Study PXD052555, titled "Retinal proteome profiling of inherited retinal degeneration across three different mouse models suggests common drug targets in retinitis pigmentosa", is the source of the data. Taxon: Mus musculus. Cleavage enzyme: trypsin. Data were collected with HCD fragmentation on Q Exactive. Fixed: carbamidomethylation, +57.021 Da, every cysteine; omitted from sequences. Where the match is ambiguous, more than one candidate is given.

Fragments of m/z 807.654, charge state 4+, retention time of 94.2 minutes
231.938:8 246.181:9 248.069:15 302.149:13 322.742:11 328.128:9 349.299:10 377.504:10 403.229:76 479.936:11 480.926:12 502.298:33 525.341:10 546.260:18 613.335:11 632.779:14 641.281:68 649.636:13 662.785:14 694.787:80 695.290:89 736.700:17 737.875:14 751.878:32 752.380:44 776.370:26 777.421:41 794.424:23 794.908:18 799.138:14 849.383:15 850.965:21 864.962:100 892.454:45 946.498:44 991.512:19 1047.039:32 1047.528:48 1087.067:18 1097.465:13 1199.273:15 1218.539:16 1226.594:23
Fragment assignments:
* 403.229 = y4
* 502.298 = y5
* 777.421 = y7
* 892.454 = y8
* 751.878 = b13(2+)
* 864.962 = b15(2+)
* 946.498 = b16(2+)
* 1047.039 = b18(2+)
* 613.335 = y6-NH3
* 752.380 = b13(2+)+i
Matches:
#1 GICFIRTSRPENAIIYSNNEDFQVGQAK (0.90)
Chemical formula: C140H219N41O45S; Calculated monoisotopic mass: 3226.5829 Da; Intensity explained: 39%; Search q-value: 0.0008; Protein match: Transketolase (Tkt, P40142); Precursor neutral mass: 3226.587 Da